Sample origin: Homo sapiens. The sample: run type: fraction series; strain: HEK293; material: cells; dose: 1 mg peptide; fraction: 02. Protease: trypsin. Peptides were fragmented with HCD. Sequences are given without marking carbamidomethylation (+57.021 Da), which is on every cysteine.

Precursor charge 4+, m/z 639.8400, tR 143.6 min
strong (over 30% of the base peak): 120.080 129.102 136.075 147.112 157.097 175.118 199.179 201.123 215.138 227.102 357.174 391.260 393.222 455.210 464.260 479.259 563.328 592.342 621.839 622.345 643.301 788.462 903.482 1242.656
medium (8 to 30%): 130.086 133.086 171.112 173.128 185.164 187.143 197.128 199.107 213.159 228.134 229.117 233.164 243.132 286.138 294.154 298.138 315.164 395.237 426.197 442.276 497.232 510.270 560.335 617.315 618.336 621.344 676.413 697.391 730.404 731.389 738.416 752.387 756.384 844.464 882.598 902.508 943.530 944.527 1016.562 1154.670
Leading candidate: GVEITGFPEAQALGLEVFHAGTALK as its M+1 isotope - 90%
PTMs: none | Molecular formula: C117H183N29O35 | Explained intensity: 26% | Cleavages seen: 8 of 24 | Species: Homo sapiens | Measured neutral mass: 2555.331 Da (M+1 peak) | Stretches of unproven order: G1-V2, I4-L13, G14-E16, A20-L24
Fragment ions: 120.080 immonium F, 129.102 a2, 130.086 y1-NH3, 147.112 y1, 157.097 b2, 286.138 b3, 298.138 PEA internal, 426.197 PEAQ internal, 497.232 PEAQA internal, 560.335 y6, 621.839 y12++, 622.345 y12++ isotope, 697.391 y7, 844.464 y8, 943.530 y9, 944.527 y9 isotope